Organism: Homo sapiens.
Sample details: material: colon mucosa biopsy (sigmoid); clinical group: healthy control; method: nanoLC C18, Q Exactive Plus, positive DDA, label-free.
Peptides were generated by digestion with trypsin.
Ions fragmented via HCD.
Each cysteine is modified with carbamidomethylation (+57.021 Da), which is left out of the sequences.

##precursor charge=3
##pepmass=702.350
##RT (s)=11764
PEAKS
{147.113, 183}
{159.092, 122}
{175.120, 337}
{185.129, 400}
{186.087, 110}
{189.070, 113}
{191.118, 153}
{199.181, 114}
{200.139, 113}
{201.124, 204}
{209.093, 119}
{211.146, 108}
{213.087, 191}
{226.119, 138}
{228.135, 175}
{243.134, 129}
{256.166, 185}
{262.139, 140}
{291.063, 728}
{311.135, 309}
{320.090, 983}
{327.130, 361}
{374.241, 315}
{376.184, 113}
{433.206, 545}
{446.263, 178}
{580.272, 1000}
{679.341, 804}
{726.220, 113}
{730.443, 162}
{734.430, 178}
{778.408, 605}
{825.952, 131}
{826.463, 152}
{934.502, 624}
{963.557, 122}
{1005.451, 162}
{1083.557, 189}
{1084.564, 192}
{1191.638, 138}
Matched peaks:
147.113,y1 +K
262.139,y2 +D
376.184,y3 +N
433.206,y4 +G
580.272,y5 +F
679.341,y6 +V
778.408,y7 +V
934.502,y9 +GV
189.070,b2 +GM
256.166,internal VGV
327.130,internal PDN
ID: GMSLNLEPDNVGVVVFGNDK picked at isotope +1, 0.50 / GMSLN(+0.98)LEPDNVGVVVFGNDK, 0.20 / GMSLNLEPDN(+0.98)VGVVVFGNDK, 0.20
Protein's organism: Homo sapiens